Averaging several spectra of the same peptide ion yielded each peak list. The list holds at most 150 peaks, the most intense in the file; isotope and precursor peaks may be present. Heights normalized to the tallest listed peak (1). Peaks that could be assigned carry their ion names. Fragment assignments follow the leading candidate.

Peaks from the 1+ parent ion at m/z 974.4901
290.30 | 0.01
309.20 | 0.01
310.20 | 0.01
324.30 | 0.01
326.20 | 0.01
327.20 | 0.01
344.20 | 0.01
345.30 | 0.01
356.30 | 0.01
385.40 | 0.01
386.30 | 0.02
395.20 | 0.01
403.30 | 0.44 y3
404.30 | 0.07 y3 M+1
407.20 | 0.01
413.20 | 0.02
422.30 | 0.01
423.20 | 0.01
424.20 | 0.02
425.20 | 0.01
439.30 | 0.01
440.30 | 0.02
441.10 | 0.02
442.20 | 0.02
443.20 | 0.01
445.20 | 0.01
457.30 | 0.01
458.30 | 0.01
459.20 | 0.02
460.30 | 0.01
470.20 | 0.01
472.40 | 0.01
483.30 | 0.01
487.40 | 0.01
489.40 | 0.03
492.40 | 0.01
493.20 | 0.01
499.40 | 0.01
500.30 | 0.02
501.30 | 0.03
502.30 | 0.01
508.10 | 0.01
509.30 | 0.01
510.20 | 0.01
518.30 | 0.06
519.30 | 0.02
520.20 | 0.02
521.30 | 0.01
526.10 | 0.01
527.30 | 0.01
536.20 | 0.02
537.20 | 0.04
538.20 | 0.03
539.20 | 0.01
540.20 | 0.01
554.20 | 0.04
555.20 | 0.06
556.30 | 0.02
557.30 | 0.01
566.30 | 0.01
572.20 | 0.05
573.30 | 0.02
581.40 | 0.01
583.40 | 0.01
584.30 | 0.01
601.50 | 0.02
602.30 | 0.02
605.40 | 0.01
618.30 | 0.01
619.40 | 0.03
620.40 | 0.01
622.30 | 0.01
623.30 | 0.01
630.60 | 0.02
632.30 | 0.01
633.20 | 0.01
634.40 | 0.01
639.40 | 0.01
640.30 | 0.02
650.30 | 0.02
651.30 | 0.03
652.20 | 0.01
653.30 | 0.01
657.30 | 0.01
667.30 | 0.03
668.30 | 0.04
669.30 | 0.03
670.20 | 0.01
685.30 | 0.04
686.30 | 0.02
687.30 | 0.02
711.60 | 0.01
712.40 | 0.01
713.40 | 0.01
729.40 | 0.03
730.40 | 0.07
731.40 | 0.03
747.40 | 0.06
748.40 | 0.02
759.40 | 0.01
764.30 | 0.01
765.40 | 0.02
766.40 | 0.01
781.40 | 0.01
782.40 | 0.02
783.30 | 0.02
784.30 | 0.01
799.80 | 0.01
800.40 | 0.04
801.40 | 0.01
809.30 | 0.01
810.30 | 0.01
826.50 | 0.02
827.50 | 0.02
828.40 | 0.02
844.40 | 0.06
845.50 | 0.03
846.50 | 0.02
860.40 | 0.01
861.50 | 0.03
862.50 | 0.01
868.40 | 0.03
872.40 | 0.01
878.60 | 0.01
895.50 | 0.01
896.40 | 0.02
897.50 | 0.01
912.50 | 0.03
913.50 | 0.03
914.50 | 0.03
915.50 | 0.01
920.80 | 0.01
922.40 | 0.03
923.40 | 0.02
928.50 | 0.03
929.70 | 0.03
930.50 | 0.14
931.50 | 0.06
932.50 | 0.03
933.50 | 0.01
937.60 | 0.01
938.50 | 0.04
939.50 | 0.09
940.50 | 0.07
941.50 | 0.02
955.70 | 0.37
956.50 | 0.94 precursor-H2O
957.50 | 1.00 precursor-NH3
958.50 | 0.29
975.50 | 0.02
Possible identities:
- INQTDIDR	high, 99%
Modified residues: none
Calculated monoisotopic mass: 973.4829 Da
Matched intensity: 40%
Backbone bonds with an ion: 1 of 7
Source protein: PTS system trehalose-specific EIIBC component (treB, P36672)
Residues: 5-12
Residues whose order the peaks leave open: I1-D5, I6-R8

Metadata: Source species: Escherichia coli. Fragmentation = CID. Fragment tolerance: 0.5 m/z.